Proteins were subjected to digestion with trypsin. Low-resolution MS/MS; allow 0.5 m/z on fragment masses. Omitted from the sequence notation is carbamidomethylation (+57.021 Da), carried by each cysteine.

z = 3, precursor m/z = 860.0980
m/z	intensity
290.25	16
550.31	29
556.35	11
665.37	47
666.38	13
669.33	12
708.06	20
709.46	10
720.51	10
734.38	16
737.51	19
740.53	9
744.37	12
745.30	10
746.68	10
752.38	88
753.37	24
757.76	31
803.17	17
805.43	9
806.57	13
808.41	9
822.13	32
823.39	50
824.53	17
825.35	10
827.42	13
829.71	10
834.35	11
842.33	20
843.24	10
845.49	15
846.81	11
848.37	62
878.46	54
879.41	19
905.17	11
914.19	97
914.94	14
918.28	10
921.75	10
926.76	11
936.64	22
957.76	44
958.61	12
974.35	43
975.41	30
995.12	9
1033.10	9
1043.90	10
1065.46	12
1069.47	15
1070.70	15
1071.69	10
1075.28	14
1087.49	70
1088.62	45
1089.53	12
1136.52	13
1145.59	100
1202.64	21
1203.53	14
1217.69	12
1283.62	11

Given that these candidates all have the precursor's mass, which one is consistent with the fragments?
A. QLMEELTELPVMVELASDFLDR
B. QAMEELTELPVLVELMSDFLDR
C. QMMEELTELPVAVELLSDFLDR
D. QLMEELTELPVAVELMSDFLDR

Answer A: QLMEELTELPVMVELASDFLDR. Matches (b and y ions) = 15 for A, 7 for B, 6 for C and 12 for D.

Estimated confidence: high, 99%
Peak annotations: 914.19 [b16++] | 752.38 [y6] | 1087.49 [b9] | 878.46 [b15++] | 823.39 [y7] | 665.37 [y5] | 957.76 [b17++] | 974.35 [y17++ or b8] | 822.13 [b14++] | 757.76 [b13++] | 550.31 [y4] | 753.37 [y6 13C] | 936.64 [y8] | 1202.64 [b21++] | 708.06 [b12++] | 737.51 [y13-H2O++] | 803.17 [y14++] | 824.53 [y7 13C] | 290.25 [y2] | 734.38 [y6-H2O] | 845.49 [b7] | 666.38 [y5 13C] | 827.42 [b7-H2O] | 744.37 [b6] | 1065.46 [y9] | 905.17 [b16-H2O++] | 1283.62 [b11] | 918.28 [y16++] | 746.68 [y13++] | 805.43 [y7-H2O]